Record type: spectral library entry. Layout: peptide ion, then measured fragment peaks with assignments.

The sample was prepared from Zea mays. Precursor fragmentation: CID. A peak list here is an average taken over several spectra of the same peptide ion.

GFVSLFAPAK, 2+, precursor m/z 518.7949
mz:205.095 int:6 "b2"
mz:212.101 int:3
mz:213.100 int:4
mz:282.180 int:4
mz:303.159 int:3
mz:304.159 int:4 "b3"
mz:315.195 int:33 "y3"
mz:323.186 int:3
mz:330.172 int:3 "int(SLF-H2O)"
mz:335.176 int:4
mz:348.188 int:9 "int(SLF)"
mz:360.208 int:4
mz:369.190 int:4
mz:373.184 int:3 "b4-H2O"
mz:376.148 int:8
mz:383.201 int:3
mz:386.233 int:11 "y4"
mz:388.230 int:4
mz:391.139 int:3
mz:391.192 int:14 "b4"
mz:397.231 int:3
mz:402.216 int:4
mz:407.125 int:3
mz:410.199 int:4
mz:419.221 int:4 "int(SLFA)"
mz:462.245 int:4
mz:475.695 int:3
mz:480.307 int:3
mz:482.744 int:5
mz:504.289 int:5 "b5"
mz:507.251 int:5
mz:525.276 int:4
mz:532.273 int:4
mz:533.298 int:21 "y5"
mz:535.304 int:5
mz:543.266 int:6
mz:561.279 int:5
mz:574.812 int:3
mz:584.333 int:3
mz:634.345 int:3
mz:646.382 int:21 "y6"
mz:662.384 int:9
mz:664.393 int:3
mz:675.331 int:4
mz:678.329 int:6
mz:690.346 int:3
mz:705.342 int:5
mz:733.416 int:100 "y7"
mz:735.411 int:6
mz:737.429 int:9
mz:743.371 int:5
mz:777.415 int:13
mz:778.405 int:4
mz:787.378 int:3
mz:788.401 int:3
mz:806.364 int:4
mz:826.409 int:3
mz:832.482 int:27 "y8"
mz:834.502 int:4
mz:890.481 int:3 "b9"
mz:900.477 int:7
mz:921.467 int:4
mz:931.451 int:3
mz:941.464 int:3
Conf.: firm

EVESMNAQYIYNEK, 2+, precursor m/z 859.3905
mz:390.194 int:50 "y3"
mz:404.149 int:12 "int(SMNA)"
mz:427.176 int:43 "b4-H2O"
mz:445.178 int:39 "b4"
mz:534.205 int:21
mz:553.255 int:100 "y4"
mz:555.256 int:15
mz:558.211 int:23 "b5-H2O"
mz:662.270 int:15
mz:665.276 int:26
mz:666.333 int:47 "y5"
mz:672.253 int:20 "b6-H2O"
mz:674.241 int:12
mz:728.297 int:11
mz:745.821 int:23
mz:761.301 int:46 "b7"
mz:798.338 int:23
mz:807.299 int:15
mz:829.398 int:71 "y6"
mz:831.400 int:18
mz:846.935 int:10
mz:850.875 int:34 "precursor-NH3²⁺"
mz:871.348 int:10 "b8-H2O"
mz:889.355 int:15 "b8"
mz:920.383 int:9
mz:957.457 int:64 "y7"
mz:1028.490 int:42 "y8"
mz:1052.427 int:16 "b9"
mz:1100.458 int:9
mz:1142.531 int:34 "y9"
mz:1143.539 int:45 "y9 iso1"
mz:1172.510 int:5
mz:1360.602 int:26 "y11"
Conf.: firm